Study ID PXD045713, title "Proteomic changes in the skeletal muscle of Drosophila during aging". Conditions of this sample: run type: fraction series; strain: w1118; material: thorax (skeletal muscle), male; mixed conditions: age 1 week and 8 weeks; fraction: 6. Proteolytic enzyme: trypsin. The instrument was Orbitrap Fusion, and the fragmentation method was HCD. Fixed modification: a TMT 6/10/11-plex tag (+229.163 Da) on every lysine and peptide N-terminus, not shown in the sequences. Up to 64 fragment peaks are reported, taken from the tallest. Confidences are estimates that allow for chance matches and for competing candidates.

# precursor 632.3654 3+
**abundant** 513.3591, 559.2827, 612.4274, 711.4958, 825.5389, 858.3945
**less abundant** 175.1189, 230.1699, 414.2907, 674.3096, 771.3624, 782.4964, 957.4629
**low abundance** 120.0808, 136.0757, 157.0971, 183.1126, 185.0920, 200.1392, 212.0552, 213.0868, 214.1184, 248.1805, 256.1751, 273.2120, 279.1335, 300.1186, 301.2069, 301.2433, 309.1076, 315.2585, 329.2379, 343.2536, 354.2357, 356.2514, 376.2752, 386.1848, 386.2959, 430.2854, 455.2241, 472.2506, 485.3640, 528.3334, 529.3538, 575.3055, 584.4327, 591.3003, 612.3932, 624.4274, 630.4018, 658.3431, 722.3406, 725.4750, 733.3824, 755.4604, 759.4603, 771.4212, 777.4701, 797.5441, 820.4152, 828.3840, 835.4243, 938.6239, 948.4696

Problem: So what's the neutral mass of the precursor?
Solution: 1894.074 Da, i.e. (m/z − 1.00728) × 3.

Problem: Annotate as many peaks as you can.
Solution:
175.1189	y1 +R
472.2506	y4 +PAE
559.2827	y5 +S
674.3096	y6 +D
771.3624	y7 +P
386.1848	y7++
858.3945	y8 +S
957.4629	y9 +V
301.2069	b1 +A
414.2907	b2 +I
513.3591	b3 +V
612.4274	b4 +V
711.4958	b5 +V
825.5389	b6 +N
938.6239	b7 +L
455.2241	y4-NH3
273.2120	a1
386.2959	a2
485.3640	a3
584.4327	a4
797.5441	a6
157.0971	SP-CO internal
185.0920	SP internal
213.0868	PD internal
214.1184	VN internal
300.1186	SPD internal
230.1699	intact tag

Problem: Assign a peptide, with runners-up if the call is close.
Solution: AIVVVNLVSPDSPAER
Certainty: very high, 99%
Other candidates: none in contention